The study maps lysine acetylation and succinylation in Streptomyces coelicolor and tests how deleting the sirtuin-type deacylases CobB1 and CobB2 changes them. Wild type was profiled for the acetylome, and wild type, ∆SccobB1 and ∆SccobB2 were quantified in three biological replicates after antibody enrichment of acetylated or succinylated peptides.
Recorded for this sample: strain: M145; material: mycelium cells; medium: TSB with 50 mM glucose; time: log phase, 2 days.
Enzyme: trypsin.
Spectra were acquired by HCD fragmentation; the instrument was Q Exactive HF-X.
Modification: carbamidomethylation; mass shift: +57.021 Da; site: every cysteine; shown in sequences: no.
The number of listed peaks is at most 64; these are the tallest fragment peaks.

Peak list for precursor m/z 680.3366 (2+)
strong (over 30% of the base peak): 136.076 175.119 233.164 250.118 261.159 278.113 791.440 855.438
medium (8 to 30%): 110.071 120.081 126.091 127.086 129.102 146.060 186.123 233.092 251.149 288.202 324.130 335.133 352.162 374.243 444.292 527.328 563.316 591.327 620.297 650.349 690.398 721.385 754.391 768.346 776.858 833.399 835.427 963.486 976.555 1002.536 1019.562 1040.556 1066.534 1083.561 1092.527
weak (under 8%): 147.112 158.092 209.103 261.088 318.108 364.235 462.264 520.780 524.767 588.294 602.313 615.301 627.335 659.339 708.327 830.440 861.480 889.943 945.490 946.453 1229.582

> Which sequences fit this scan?
1. NYGK[+42.0106]TYM[+15.9949]GVIR: probable

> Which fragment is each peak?
126.091  imm(K(ac)-NH3)
136.076  imm(Y)
158.092  y1-NH3
175.119  y1
250.118  a2
261.088  b2-NH3
278.113  b2
288.202  y2
318.108  b3-NH3
335.133  b3
444.292  y4
527.328  y5-CH4SO
591.327  y5
754.391  y6
791.440  y7-CH4SO
855.438  y7

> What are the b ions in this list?
b2 and b3.